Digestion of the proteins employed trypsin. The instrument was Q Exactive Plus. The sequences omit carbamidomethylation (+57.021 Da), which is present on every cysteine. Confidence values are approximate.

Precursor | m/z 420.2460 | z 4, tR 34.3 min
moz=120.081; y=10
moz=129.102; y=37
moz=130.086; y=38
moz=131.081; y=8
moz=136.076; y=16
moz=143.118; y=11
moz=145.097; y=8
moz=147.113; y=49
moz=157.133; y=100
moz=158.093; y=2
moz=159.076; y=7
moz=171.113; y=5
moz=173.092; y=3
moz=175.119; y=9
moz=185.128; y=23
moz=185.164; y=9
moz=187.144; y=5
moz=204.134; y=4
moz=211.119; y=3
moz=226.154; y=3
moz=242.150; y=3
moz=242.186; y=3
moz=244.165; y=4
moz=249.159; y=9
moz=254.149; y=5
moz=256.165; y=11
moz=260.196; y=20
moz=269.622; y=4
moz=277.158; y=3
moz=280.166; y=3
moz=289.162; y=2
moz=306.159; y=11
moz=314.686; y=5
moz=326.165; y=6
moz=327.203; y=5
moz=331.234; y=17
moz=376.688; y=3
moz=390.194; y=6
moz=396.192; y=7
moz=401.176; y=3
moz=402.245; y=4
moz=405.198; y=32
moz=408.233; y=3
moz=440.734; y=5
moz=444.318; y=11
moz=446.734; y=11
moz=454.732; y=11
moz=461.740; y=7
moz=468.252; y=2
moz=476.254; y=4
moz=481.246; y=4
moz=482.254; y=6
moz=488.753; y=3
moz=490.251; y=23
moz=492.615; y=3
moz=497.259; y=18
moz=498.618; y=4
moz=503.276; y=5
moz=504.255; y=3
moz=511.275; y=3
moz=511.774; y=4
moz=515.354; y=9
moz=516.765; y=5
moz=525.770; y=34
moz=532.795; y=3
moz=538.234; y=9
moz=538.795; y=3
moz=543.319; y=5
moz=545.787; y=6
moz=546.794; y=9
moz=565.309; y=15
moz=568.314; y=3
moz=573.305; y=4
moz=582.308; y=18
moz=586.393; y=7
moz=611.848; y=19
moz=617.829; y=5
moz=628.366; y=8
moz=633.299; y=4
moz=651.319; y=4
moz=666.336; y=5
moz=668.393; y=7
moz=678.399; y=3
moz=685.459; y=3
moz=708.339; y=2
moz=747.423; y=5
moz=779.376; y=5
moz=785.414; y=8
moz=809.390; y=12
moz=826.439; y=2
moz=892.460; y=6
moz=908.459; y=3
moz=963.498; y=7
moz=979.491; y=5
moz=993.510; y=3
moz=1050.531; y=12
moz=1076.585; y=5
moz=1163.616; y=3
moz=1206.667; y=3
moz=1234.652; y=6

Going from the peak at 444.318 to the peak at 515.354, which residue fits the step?
Gap of 71.036 observed, consistent with residue mass 71.037 for alanine (A).

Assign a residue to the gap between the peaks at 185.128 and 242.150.
The spacing of 57.022 matches glycine (G), whose residue mass is 57.021.

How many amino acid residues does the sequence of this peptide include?
16 residues in total.

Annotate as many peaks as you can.
a2+ 157.133, y1+ 147.113, y1-NH3+ 130.086, y1-H2O+ 129.102, b2+ 185.128, y2+ 260.196, y11++ 611.848, b9++ 497.259, b11++ 582.308, y3+ 331.234, internal-IG-CO 143.118, internal-AAL 256.165, y4+ 444.318, b10++ 546.794, y5+ 515.354, internal-HRED 538.234, internal-GT-CO 131.081, y12++ 668.393, internal-GT 159.076, y6+ 586.393, b12+ 1234.652, internal-AALA 327.203, y14++ 747.423, b12++ 617.829, internal-IG 171.113, y10++ 543.319, y14+++ 498.618, b11-H2O++ 573.305, y7+ 685.459, internal-RED 401.176, b11+ 1163.616, y2-H2O+ 242.186, y11+++ 408.233, b9+ 993.510, b3+ 242.150

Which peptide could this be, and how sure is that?
AIGTIHREDVAALAIK
Posterior probability: 99%
Other contenders: n/a